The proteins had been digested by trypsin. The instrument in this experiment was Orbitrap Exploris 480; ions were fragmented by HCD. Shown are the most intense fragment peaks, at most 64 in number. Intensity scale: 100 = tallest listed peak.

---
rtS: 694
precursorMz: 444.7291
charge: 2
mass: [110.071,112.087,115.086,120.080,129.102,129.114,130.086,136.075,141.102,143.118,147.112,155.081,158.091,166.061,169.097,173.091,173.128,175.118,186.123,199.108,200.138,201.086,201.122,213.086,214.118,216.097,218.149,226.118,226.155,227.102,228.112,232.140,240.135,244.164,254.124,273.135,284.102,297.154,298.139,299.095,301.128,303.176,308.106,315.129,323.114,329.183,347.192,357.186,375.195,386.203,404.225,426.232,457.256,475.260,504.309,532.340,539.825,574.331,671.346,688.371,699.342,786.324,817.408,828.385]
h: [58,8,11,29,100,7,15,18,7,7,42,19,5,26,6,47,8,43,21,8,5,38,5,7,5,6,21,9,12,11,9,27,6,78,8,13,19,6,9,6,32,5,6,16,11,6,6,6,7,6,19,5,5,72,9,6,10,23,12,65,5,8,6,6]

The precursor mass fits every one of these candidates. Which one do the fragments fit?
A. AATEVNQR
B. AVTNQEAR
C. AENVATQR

C
The number of matched b and y ions is 3 for A, 4 for B and 9 for C.

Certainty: near certain, 99%
Interpreted peaks: y4 475.260 | y6 688.371 | a2 173.091 | y1 175.118 | b2 201.086 | y5 574.331 | y3 404.225 | b3 315.129 | y6-NH3 671.346 | R-NH3 immonium 112.087 | R immonium 129.114 | y7 817.408 | internal NVAT 386.203 | y1-NH3 158.091 | y2 303.176